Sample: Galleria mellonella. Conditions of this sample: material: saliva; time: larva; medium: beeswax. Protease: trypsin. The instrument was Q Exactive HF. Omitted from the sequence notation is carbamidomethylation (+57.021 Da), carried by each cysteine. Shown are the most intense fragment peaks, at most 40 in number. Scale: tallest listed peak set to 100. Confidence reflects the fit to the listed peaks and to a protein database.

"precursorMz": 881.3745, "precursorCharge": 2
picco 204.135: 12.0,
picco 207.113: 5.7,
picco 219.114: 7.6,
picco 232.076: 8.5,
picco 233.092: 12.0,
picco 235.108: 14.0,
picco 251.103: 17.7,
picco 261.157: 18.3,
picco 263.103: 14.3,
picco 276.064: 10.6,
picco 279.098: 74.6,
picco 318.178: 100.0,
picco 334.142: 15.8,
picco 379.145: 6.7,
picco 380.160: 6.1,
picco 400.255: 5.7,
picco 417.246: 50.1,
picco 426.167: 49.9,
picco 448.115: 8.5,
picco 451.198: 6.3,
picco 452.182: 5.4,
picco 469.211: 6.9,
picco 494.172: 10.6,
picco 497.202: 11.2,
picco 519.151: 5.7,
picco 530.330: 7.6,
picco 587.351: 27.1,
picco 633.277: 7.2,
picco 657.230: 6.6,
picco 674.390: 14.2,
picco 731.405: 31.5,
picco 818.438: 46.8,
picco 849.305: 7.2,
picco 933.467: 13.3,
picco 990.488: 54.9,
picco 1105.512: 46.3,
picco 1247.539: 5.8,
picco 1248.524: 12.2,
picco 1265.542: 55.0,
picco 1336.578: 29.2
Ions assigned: 204.14 y2, 219.11 internal FA, 232.08 internal AC, 235.11 internal DF-CO, 251.10 a2, 261.16 y3, 263.10 internal DF, 276.06 internal CN[Deamidated], 279.10 b2, 318.18 y4, 334.14 internal DFA, 379.15 internal FAC, 417.25 y5, 426.17 b3, 448.12 internal CN[Deamidated]GD, 469.21 a4, 494.17 internal DFAC, 497.20 b4, 530.33 y6, 587.35 y7, 633.28 y14++, 657.23 b5, 674.39 y8, 731.41 y9, 818.44 y10, 933.47 y11, 990.49 y12, 1105.51 y13, 1247.54 y14-H2O, 1248.52 y14-NH3, 1265.54 y14, 1336.58 y15
Best hit: YDFACN[Deamidated]GDSGSGLVGGGK (confidence 99%)
Mods: deamidation on N6; Mass error: +1.9 ppm; Bond coverage: 15 of 17; Observed mass: 1760.734 Da